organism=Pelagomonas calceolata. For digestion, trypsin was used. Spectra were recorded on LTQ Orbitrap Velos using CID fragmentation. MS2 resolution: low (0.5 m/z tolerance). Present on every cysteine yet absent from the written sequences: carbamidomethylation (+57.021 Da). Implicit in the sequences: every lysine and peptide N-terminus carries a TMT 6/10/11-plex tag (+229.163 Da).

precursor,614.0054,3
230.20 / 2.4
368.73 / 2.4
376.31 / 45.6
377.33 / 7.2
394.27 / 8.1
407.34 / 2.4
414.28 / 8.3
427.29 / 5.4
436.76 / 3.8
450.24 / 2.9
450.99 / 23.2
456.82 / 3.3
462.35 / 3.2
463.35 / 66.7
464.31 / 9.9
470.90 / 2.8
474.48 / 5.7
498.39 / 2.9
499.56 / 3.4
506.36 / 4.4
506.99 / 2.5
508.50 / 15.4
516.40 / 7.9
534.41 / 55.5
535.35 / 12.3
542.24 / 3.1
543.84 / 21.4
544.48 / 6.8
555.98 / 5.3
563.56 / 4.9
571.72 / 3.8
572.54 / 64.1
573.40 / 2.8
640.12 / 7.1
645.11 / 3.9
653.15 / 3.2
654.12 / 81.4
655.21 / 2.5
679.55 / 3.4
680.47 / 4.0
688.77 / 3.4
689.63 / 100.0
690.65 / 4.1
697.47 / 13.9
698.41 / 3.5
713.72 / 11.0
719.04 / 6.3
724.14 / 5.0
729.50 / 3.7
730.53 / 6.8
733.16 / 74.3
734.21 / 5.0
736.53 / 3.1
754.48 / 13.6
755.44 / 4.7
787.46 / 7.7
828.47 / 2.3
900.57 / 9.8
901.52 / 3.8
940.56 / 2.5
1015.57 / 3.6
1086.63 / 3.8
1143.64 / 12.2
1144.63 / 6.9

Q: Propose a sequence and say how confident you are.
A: MIQQGIDAGYASK (confidence 0.99)

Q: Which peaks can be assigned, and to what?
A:
376.31 y1
377.33 y1+i
394.27 b5²⁺
450.99 b6²⁺
463.35 y2
464.31 y2+i
470.90 y7²⁺
474.48 b2
508.50 b7²⁺
516.40 y3-H2O
534.41 y3
535.35 y3+i
543.84 b8²⁺
555.98 y9²⁺
572.54 b9²⁺
654.12 b10²⁺
689.63 b11²⁺
697.47 y4
698.41 y4+i
730.53 b4
733.16 b12²⁺
736.53 y5-H2O
754.48 y5
755.44 y5+i
787.46 b5
900.57 b6
901.52 b6+i
940.56 y7
1015.57 b7
1086.63 b8
1143.64 b9
1144.63 b9+i